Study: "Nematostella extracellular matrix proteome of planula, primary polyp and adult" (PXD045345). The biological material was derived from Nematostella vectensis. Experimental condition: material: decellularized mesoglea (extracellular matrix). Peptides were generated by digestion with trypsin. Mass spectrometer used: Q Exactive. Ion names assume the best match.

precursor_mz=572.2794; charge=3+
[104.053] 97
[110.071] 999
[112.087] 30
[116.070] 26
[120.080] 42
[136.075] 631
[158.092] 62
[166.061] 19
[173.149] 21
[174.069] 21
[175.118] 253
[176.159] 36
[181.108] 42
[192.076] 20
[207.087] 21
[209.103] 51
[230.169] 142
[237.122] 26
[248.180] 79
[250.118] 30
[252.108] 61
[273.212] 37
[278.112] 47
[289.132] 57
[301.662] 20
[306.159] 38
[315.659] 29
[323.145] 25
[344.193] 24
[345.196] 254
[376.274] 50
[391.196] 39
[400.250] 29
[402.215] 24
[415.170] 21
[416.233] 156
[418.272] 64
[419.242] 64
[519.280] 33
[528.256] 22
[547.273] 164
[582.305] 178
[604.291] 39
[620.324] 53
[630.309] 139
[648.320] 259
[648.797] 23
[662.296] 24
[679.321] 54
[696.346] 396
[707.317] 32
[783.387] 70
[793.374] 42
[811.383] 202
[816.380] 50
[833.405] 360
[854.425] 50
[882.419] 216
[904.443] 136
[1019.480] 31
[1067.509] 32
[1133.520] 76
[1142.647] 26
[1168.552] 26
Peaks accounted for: immonium M = 104.053 | immonium H = 110.071 | immonium R-NH3 = 112.087 | immonium Y = 136.075 | y1-NH3 = 158.092 | y1 = 175.118 | internal AH-CO = 181.108 | internal AH = 209.103 | intact tag = 230.169 | internal NY-CO = 250.118 | internal HN = 252.108 | internal NY = 278.112 | y2-NH3 = 289.132 | y2 = 306.159 | internal AHN = 323.145 | b1 = 345.196 | internal NYL = 391.196 | y3-NH3 = 402.215 | internal HNY = 415.170 | b2 = 416.233 | y3 = 419.242 | a3 = 519.280 | internal HNYL = 528.256 | b3 = 547.273 | y4 = 582.305 | a4 = 620.324 | b4-H2O = 630.309 | b4 = 648.320 | b9 2+ = 648.797 | y5-NH3 = 679.321 | y5 = 696.346 | a5 = 783.387 | b5-H2O = 793.374 | b5 = 811.383 | y6-NH3 = 816.380 | y6 = 833.405 | a6 = 854.425 | b6 = 882.419 | y7 = 904.443 | b7 = 1019.480 | y8 = 1067.509 | b8 = 1133.520 | y9 = 1168.552
Leading candidate: [TMT6plex]-N[Deamidated]AMTYAHNYLMR, probability 99%
PTMs: a TMT 6/10/11-plex tag on the N-terminus and deamidation on N1
Formula: C72[13C]4H116N19[15N]O21S2
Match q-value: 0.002
From protein: Gelsolin-like domain-containing protein (NEMVEDRAFT_v1g243391, A7S7K4)
Residues: 331-342
Measured neutral mass: 1713.816 Da
Residues whose order the peaks leave open: none